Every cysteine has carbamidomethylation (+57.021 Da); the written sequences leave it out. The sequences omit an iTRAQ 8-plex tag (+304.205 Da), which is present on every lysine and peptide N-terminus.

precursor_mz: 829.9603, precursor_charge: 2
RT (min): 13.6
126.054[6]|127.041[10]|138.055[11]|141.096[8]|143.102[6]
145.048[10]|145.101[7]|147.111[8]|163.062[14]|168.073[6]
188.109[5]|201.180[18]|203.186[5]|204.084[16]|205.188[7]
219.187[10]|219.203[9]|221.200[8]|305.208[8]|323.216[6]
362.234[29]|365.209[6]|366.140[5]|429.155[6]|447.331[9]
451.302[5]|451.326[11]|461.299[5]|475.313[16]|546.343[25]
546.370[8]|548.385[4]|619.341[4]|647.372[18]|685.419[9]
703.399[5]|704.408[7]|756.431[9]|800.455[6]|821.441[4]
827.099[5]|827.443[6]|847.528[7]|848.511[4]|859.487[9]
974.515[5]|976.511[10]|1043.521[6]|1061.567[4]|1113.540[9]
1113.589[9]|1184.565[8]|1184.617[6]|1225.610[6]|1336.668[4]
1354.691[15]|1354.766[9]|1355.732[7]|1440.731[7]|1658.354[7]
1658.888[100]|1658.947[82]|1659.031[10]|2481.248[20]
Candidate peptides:
  GIAPTDDSFK: 99%
PTMs: only the fixed ones
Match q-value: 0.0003
Residues the ladder does not order: P4-D6
Fragment annotation: y1 451.33, y3 685.42, y4 800.46, y7 1113.59, y8 1184.62, b1 362.23, b2 475.31, b6 859.49, b7 974.52, b8 1061.57, b8-H2O 1043.52, a2 447.33, precursor-NH3++ 821.44

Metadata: Organism: Arachis hypogaea. Conditions of this sample: run type: fraction series; material: shell; extract: high-pH reversed-phase peptide fraction; itraq channels: mixed treatment conditions. Proteolysis: trypsin. Source instrument: TripleTOF 5600.